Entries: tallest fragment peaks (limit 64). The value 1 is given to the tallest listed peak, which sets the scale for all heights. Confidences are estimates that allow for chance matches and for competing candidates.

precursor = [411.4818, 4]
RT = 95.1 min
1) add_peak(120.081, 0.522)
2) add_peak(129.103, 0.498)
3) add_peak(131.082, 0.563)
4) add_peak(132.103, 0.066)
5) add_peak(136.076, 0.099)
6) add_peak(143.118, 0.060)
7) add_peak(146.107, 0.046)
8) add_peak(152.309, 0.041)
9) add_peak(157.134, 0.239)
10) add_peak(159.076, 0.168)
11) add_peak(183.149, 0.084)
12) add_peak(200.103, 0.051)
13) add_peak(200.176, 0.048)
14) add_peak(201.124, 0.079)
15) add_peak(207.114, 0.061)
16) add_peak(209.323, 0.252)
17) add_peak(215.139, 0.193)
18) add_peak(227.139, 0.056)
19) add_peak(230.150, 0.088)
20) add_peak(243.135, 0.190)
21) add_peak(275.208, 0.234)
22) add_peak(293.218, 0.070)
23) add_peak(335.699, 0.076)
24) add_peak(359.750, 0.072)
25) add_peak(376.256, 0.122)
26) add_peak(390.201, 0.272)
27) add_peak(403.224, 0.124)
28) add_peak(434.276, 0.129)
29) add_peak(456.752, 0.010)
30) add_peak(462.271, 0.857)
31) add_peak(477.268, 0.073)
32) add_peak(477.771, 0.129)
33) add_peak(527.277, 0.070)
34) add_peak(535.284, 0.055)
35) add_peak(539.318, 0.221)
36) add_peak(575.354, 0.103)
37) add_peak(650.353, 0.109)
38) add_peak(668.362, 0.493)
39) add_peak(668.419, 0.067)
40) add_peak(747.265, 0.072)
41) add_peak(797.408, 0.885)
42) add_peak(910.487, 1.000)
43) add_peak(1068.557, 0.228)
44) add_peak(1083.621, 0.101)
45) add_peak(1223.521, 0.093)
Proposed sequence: KVSFLSALEEYTKK (confidence 0.99)
Formula: C76H123N17O23; Monoisotopic mass: 1641.8978 Da; Bond coverage: 8 of 13; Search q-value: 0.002; From protein: Apolipoprotein A-I (APOA1, P02647); Residues: 250-263; Order not shown by the fragments: K1-F4, S6-A7
Annotation:
  120.081 F immonium
  129.103 y(1)-H2O
  131.082 internal-SA-CO
  136.076 Y immonium
  159.076 internal-SA
  200.176 a(2)
  201.124 internal-LS
  215.139 internal-LE-CO
  230.150 internal-TK
  243.135 internal-LE
  275.208 y(2)
  376.256 y(3)
  390.201 y(6)-H2O^2
  434.276 a(4)
  462.271 b(4)
  539.318 y(4)
  575.354 b(5)
  650.353 y(5)-H2O
  668.362 y(5)
  797.408 y(6)
  910.487 y(7)
  1068.557 y(9)

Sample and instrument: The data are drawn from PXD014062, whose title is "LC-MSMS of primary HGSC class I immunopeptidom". The sample is from Homo sapiens. Conditions of this sample: material: ovarian tumor tissue; clinical group: high-grade serous ovarian carcinoma; extract: MHC class I immunoprecipitated peptides (W6/32). Enzyme field: none; sample not digested. Spectrometer: Q Exactive HF.